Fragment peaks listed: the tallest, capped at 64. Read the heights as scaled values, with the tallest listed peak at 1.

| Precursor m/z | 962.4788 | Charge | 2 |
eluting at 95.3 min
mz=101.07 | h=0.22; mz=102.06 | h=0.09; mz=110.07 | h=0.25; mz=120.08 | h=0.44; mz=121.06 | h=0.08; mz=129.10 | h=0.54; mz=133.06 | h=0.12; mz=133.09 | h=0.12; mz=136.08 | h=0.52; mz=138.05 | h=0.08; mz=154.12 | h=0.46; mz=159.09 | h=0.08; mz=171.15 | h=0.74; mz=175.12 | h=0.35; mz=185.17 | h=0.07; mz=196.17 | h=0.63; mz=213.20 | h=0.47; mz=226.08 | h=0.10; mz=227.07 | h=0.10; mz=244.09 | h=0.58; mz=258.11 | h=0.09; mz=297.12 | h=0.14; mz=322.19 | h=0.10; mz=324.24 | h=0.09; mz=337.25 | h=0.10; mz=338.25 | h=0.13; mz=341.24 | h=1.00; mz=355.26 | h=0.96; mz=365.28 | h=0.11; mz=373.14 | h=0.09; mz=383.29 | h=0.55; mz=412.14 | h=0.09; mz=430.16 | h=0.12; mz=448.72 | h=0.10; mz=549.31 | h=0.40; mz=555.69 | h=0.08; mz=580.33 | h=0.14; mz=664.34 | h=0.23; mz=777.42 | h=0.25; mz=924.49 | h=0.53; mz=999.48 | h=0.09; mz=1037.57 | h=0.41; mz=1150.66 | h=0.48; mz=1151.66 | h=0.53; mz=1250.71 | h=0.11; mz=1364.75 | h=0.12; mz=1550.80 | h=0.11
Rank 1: DQEGQ[Deamidated]DVLLFIDNIFR selected as M+1
Confidence in the match: 90%
Modifications: deamidation on Q5
Share of listed intensity explained: 36%
Backbone bonds with an ion: 12 of 15
From protein: ATP synthase F(1) complex subunit beta, mitochondrial (ATP5F1B, P06576)
Residues: 295-310
Organism: Homo sapiens
Neutral mass: 1922.943 Da (M+1 peak)
Residues whose order the peaks leave open: D1-Q2, D6-V7, N13-I14
Interpreted peaks: 101.07 immonium Q | 102.06 immonium E | 120.08 immonium F | 175.12 y1 | 226.08 b2-H2O | 227.07 b2-NH3 | 244.09 b2 | 322.19 y2 | 373.14 b3 | 412.14 b4-H2O | 430.16 b4 | 549.31 y4 | 664.34 y5 | 777.42 y6 | 924.49 y7 | 1037.57 y8 | 1150.66 y9 | 1364.75 y11 | 1550.80 y13

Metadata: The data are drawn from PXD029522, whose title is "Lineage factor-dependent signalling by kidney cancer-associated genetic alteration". Sample origin: Homo sapiens. Sample conditions: material: cells; health: clear cell renal cell carcinoma; treatment: rabbit IgG control pull-down. Protease for the digest: trypsin. Mass spectrometer: Q Exactive. Fragmentation method: HCD.